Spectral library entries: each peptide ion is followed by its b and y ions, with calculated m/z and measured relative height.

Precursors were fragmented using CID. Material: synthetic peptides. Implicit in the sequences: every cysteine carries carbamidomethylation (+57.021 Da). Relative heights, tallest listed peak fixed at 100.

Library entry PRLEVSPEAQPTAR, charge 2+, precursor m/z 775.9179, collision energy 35
246.156	3	y2
254.161	15	b2
347.204	2	y3
367.245	5	b3
386.701	1	y7++
444.257	21	y4
454.745	3	b8++
478.743	1	y9++
490.264	4	b9++
496.288	40	b4
528.278	3	y10++
554.293	6	b10++
572.315	8	y5
595.356	13	b5
602.820	2	b11++
643.352	100	y6
653.344	2	b12++
682.388	14	b6
688.862	3	b13++
727.392	18	y13++
779.441	2	b7
869.448	69	y8
908.484	84	b8
956.480	70	y9
979.521	18	b9
1055.548	82	y10
1107.579	81	b10
1184.591	24	y11
1297.675	65	y12
1305.680	3	b12
1376.717	21	b13

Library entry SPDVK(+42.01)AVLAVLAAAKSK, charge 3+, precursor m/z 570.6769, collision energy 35
185.092	6	b2
234.145	5	y2
288.179	2	y6++
300.119	13	b3
344.721	7	y7++
362.240	4	y3
370.203	2	b7++
394.255	5	y8++
399.187	8	b4
426.745	13	b8++
429.774	6	y9++
433.277	13	y4
462.263	24	b9++
486.316	10	y10++
504.314	33	y5
511.798	21	b10++
535.850	9	y11++
575.351	13	y6
603.858	9	b12++
639.377	5	b13++
640.330	7	b6
656.422	93	y13++
674.895	1	b14++
688.435	37	y7
705.956	47	y14++
739.398	16	b7
763.469	100	y15++
782.459	2	b16++
787.504	12	y8
811.996	7	y16++
852.483	9	b8
858.541	9	y9
923.520	26	b9
971.625	5	y10
1022.588	20	b10
1070.693	2	y11
1141.730	2	y12

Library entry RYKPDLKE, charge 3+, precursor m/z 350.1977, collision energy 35
148.060	23	y1
195.123	4	y3++
224.637	3	b3++
273.163	12	b4++
276.155	5	y2
301.163	63	y5++
320.172	27	b2
330.677	33	b5++
387.219	20	b6++
389.239	16	y3
446.742	4	y7++
448.267	49	b3
451.266	100	b7++
504.266	12	y4
601.319	13	y5
660.346	16	b5
773.430	5	b6

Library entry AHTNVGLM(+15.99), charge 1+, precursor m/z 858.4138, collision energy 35
424.194	6	b4
435.227	7	y4
523.262	32	b5
549.270	10	y5
580.284	6	b6
650.318	22	y6
693.368	100	b7
787.377	8	y7

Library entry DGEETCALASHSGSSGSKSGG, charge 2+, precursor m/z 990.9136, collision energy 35
348.188	3	y4
431.141	2	b4
435.220	3	y5
492.241	5	y6
532.189	3	b5
579.273	7	y7
666.305	6	y8
692.219	3	b6
723.327	16	y9
725.323	5	y16++
745.297	9	b15++
763.256	8	b7
775.847	23	y17++
810.359	32	y10
817.323	3	b17++
840.368	19	y18++
876.340	12	b8
881.371	6	b18++
904.889	5	y19++
924.887	40	b19++
933.400	100	y20++
947.378	46	b9
953.398	10	b20++
1034.410	63	b10
1105.487	62	y13
1171.468	11	b11
1218.571	28	y14
1258.500	13	b12
1289.608	17	y15
1315.522	5	b13
1402.554	7	b14
1449.639	12	y16
1489.586	4	b15
1546.607	4	b16
1550.686	5	y17
1633.640	7	b17

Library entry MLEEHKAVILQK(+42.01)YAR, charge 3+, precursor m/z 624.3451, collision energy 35
245.132	14	b2
246.156	7	y2
290.166	2	y4++
354.195	5	y5++
374.174	7	b3
384.689	2	b6++
409.219	34	y3
410.737	24	y6++
420.208	7	b7++
467.279	8	y7++
469.742	24	b8++
503.217	8	b4
516.814	1	y8++
526.284	58	b9++
552.332	2	y9++
579.325	51	y4
582.826	57	b10++
616.380	17	y10++
640.276	5	b5
646.855	11	b11++
684.909	33	y11++
707.383	96	y5
731.908	23	b12++
749.430	18	y12++
768.371	6	b6
813.952	100	y13++
820.468	71	y6
839.408	7	b7
848.958	16	b14++
870.494	40	y14++
933.552	30	y7
938.476	15	b8
1032.620	6	y8
1051.560	19	b9
1103.657	6	y9
1164.645	6	b10
1231.752	1	y10
1292.703	1	b11

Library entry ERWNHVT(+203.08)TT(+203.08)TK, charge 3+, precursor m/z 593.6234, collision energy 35
248.160	2	y2
276.647	1	y3++
286.151	2	b2
327.171	1	y4++
362.170	32	b5++
411.704	26	b6++
479.235	3	y5++
528.769	4	y6++
552.288	24	y3
563.767	11	b7++
586.273	8	b4
614.291	3	b8++
653.335	4	y4
654.320	5	y8++
723.332	100	b5
747.360	3	y9++
766.355	9	b9++
822.401	3	b6
825.410	3	y10++
957.462	17	y5
1056.531	3	y6